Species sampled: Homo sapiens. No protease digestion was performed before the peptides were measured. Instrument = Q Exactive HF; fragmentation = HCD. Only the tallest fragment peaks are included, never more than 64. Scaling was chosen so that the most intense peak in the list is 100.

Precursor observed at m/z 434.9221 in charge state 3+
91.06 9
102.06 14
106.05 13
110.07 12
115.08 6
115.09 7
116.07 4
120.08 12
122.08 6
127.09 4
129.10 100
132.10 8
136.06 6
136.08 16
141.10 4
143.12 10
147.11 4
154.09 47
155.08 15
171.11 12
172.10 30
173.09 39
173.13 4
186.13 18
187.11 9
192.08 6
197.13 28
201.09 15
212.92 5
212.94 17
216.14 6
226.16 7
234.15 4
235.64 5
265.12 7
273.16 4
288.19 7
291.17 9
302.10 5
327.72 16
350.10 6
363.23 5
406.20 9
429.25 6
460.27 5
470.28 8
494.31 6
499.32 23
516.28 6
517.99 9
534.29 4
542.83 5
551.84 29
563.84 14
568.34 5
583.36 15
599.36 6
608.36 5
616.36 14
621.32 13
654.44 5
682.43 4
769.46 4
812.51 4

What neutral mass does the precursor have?
1301.744 Da = 3 × (m/z − 1.00728).

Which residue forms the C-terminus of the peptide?
Residue: serine (S).

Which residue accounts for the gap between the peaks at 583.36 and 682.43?
That is a gap of 99.07, so it matches valine (V) (residue mass 99.07).

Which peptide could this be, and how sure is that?
AEIRLVSKDGKS
How sure: secure, 99%

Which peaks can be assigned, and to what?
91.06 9 ?
102.06 14 E immonium
106.05 13 y1
110.07 12 ?
115.08 6 ?
115.09 7 ?
116.07 4 ?
120.08 12 ?
122.08 6 ?
127.09 4 ?
129.10 100 ?
132.10 8 ?
136.06 6 ?
136.08 16 ?
141.10 4 ?
143.12 10 ?
147.11 4 ?
154.09 47 ?
155.08 15 ?
171.11 12 ?
172.10 30 ?
173.09 39 a2
173.13 4 ?
186.13 18 ?
187.11 9 ?
192.08 6 ?
197.13 28 ?
201.09 15 b2
212.92 5 ?
212.94 17 ?
216.14 6 y2-H2O
226.16 7 ?
234.15 4 y2
235.64 5 b4²⁺
265.12 7 ?
273.16 4 y3-H2O
288.19 7 ?
291.17 9 y3
302.10 5 ?
327.72 16 ?
350.10 6 ?
363.23 5 ?
406.20 9 y4
429.25 6 precursor-NH3³⁺
460.27 5 ?
470.28 8 b4
494.31 6 ?
499.32 23 ?
516.28 6 y5-H2O
517.99 9 ?
534.29 4 y5
542.83 5 y10-H2O²⁺
551.84 29 y10²⁺
563.84 14 ?
568.34 5 ?
583.36 15 b5
599.36 6 b11²⁺
608.36 5 ?
616.36 14 y11²⁺
621.32 13 y6
654.44 5 a6
682.43 4 b6
769.46 4 b7
812.51 4 ?

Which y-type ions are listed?
y1, y2, y3, y4, y5, y6, y10 and y11.

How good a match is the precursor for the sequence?
The calculated m/z equals 434.9174; accordingly, the error equals +10.9 ppm.